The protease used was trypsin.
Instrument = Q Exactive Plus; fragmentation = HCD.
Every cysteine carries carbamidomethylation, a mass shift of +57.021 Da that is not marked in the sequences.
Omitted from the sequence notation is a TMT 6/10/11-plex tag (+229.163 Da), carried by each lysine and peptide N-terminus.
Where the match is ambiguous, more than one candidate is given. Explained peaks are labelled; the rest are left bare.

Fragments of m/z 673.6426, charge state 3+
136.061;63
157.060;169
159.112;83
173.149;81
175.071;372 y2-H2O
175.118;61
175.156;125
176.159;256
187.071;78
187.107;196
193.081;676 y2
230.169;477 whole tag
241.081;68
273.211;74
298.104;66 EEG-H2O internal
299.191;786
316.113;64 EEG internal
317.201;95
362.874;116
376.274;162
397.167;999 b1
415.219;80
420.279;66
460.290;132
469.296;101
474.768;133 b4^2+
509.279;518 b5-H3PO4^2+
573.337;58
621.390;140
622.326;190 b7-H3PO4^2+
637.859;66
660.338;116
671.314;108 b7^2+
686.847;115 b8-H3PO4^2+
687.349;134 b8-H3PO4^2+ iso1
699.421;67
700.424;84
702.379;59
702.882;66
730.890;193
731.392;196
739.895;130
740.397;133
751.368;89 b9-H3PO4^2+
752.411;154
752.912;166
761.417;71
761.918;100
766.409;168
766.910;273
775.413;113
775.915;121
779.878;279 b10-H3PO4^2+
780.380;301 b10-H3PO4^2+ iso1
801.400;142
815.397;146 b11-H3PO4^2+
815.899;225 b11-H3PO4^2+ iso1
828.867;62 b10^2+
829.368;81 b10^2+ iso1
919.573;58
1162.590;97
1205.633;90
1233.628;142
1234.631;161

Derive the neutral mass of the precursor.
The expression (m/z − 1.00728) × 3 evaluates to 2017.906 Da.

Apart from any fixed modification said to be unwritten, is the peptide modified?
Affirmative: phosphorylation on S1 and phosphorylation on S5.

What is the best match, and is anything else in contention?
- S(ph)PPKS(ph)PEEEGAVSS (0.99)

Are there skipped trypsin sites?
1: after K4.

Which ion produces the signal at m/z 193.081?
Ion: y2. m/z: 193.081. Corresponds to the last 2 residues (SS), charge 1+.

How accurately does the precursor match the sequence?
Calculated m/z: 673.6424; error: +0.4 ppm.